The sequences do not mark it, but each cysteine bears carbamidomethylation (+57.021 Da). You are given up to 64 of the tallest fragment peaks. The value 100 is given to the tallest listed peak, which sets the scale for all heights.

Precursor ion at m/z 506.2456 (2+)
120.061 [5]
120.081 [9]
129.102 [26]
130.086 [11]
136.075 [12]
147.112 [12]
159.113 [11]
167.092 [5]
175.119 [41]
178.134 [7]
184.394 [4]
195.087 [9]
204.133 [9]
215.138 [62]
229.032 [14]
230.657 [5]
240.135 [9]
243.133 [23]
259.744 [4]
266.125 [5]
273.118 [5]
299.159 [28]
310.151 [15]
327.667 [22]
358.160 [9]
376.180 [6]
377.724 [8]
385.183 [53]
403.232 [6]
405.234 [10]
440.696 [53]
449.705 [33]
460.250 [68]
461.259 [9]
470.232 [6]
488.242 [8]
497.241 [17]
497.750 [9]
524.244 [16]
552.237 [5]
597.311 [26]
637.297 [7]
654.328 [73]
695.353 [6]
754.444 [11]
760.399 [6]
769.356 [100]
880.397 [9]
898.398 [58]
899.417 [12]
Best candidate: LEN[+0.9840]GHGLDR
Est. probability: 0.99
Formula: C41H66N14O16; Theoretical neutral mass: 1010.4781 Da; Precursor mass error: -1.5 ppm; Backbone bonds with an ion: 7 of 8; Protein match: Protein piccolo (PCLO, Q9Y6V0); Location: 4453-4461; Taxon: Homo sapiens; Neutral mass: 1010.477 Da; Order not fixed by the main ion series: L7-D8
Peak labels: y1 = 175.119 | y3 = 403.232 | y4 = 460.250 | y5 = 597.311 | y5^2 = 299.159 | y6 = 654.328 | y6^2 = 327.667 | y7 = 769.356 | y7^2 = 385.183 | y8 = 898.398 | y8^2 = 449.705 | b2 = 243.133 | b3 = 358.160 | b5 = 552.237 | y2-NH3 = 273.118 | y6-NH3 = 637.297 | y7-H2O^2 = 376.180 | y8-H2O = 880.397 | y8-H2O^2 = 440.696 | a2 = 215.138 | a5 = 524.244 | prec-H2O^2 = 497.241 | int GH-CO = 167.092 | int GH = 195.087

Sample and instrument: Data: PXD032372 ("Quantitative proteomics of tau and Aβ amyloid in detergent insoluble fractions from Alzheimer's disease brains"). Taxonomy: Homo sapiens. Sarkosyl-insoluble pellets from frontal cortex of Alzheimer's disease brains were analysed by quantitative proteomics to measure amyloid-beta and tau peptides and their modifications. All runs are from AD brains; there is no control group. Protease: trypsin. MS/MS on Orbitrap Eclipse, fragmentation by HCD.